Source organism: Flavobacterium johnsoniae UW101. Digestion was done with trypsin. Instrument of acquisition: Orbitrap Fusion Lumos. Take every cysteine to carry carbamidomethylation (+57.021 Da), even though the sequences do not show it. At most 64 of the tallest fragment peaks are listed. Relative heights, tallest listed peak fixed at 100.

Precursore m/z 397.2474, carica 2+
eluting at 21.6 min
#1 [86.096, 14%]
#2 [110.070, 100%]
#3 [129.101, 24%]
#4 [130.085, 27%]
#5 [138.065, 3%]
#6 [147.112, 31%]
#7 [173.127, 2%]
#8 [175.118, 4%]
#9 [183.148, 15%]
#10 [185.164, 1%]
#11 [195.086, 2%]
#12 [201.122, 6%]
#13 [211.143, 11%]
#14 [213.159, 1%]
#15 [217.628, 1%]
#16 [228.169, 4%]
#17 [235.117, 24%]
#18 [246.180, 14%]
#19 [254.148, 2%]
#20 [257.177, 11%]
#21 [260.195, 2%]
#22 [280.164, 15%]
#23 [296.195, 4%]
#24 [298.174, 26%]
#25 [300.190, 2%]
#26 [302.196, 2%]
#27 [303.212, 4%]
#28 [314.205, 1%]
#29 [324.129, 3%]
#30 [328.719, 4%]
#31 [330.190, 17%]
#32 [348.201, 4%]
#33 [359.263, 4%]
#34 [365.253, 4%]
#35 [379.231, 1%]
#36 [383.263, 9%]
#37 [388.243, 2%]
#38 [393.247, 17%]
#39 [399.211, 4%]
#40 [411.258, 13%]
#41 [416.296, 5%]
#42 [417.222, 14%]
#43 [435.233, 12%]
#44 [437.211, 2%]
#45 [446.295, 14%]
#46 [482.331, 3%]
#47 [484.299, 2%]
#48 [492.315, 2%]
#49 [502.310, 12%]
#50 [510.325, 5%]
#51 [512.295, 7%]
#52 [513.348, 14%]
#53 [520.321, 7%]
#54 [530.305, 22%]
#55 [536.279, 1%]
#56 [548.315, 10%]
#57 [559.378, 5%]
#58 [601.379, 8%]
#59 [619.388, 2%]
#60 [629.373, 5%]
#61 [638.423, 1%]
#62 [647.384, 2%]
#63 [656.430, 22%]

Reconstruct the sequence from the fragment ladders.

The neutral mass calculated from the precursor m/z 397.2474 and charge 2+ is 792.480 Da.

From a start of water plus a proton (19.018), the y ions read from the C-terminal end:
y1 147.112: +128.094 = K
y2 246.180: +99.068 = V
y3 359.263: +113.083 = L/I
y4 446.295: +87.032 = S
y5 559.378: +113.083 = L/I
y6 656.430: +97.052 = P
Gap between the last y ion and the whole peptide (MH+): 137.06 = H

Beginning at a proton (1.007), read the b ions from the N-terminus:
b2 235.117: +234.110 = a gap consistent with A + Y, or F + S, or H + P
b3 348.201: +113.084 = L/I
b4 435.233: +87.032 = S
b5 548.315: +113.082 = L/I
b6 647.384: +99.069 = V
From: last b ion; to: whole peptide (MH+ - H2O); difference: 128.09 = K

matched_peptide = HPISIVK; calculated_mass = 792.486 Da. Caveat: nothing in these steps tells L from I.

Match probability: 0.99
Peak identities: 110.070 immonium H, 147.112 y1, 130.085 y1-NH3, 298.174 int(PIS), 235.117 b2, 129.101 y1-H2O, 656.430 y6, 530.305 b5-H2O, 330.190 b3-H2O, 280.164 int(PIS-H2O), 183.148 int(PI-CO), 86.096 immonium L/I, 417.222 b4-H2O, 246.180 y2, 446.295 y4, 411.258 int(PISI), 435.233 b4, 211.143 int(PI), 548.315 b5, 520.321 a5, 201.122 int(IS), 559.378 y5, 629.373 b6-H2O, 510.325 int(PISIV), 348.201 b3, 296.195 int(ISI-H2O), 359.263 y3, 228.169 y2-H2O, 328.719 y6²⁺, 388.243 precursor-H2O²⁺, 647.384 b6, 619.388 a6, 173.127 int(IS-CO), 300.190 int(SIV), 314.205 int(ISI), 638.423 y6-H2O, 213.159 int(IV), 185.164 int(IV-CO)